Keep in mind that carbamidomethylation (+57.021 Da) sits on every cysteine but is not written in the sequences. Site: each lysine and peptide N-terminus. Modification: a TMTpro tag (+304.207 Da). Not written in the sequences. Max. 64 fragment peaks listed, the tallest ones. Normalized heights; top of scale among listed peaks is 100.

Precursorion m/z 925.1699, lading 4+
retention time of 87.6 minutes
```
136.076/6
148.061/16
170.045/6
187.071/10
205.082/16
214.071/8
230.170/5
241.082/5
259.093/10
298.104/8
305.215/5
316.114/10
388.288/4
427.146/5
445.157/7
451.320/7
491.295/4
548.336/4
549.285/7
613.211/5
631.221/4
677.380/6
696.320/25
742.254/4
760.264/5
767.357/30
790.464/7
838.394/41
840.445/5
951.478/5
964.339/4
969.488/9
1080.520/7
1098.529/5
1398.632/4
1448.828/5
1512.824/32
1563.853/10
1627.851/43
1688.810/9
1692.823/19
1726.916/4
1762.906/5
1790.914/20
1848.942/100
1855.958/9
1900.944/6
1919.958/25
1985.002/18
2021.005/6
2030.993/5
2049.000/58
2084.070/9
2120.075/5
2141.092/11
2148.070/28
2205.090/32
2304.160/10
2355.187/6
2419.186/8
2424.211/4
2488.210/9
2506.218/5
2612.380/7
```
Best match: EDM(ox)AALEKDYEEVGVDSVEGEGEEEGEE
Conf.: very high, 98%
Elemental formula: C141[13C]14H239N31[15N]4O66S; Backbone bonds with an ion: 18 of 27; Observed mass: 3696.650 Da; Residues the ladder does not order: E1-D2, V18-E19, G20-E27
Peak identities: imm Y (136.08); y_1 (148.06); internal-EG (187.07); y_2-H2O (259.09); cleaved tag (305.22); y_3-H2O (316.11); y_4-H2O (445.16); internal-KD (548.34); b_2 (549.29); internal-EKD (677.38); b_3 (696.32); y_7-H2O (760.26); b_4 (767.36); internal-LEKD (790.46); b_5 (838.39); internal-EKDY (840.45); b_6 (951.48); y_9 (964.34); b_7 (1080.52); b_8-CH4SO (1448.83); b_8 (1512.82); b_9-CH4SO (1563.85); b_9 (1627.85); b_10-CH4SO (1726.92); b_10 (1790.91); b_11-CH4SO (1855.96); b_11 (1919.96); b_12-CH4SO (1985.00); a_12 (2021.01); b_12-H2O (2030.99); b_12 (2049.00); b_13-CH4SO (2084.07); a_13 (2120.08); b_14-CH4SO (2141.09); b_13 (2148.07); b_14 (2205.09); b_15 (2304.16); b_16-CH4SO (2355.19); b_16 (2419.19); b_17-H2O (2488.21); b_17 (2506.22)

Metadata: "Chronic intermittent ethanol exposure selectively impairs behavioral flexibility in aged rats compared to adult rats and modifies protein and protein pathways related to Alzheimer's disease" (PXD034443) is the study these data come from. Origin (species): Rattus norvegicus. Experimental condition: material: hippocampus; time: young adult (8 weeks old at start); tmt mix: ethanol gavage and water gavage rats; fraction: 3. Protein digestion was performed with trypsin. The experiment used Q Exactive HF as its mass spectrometer.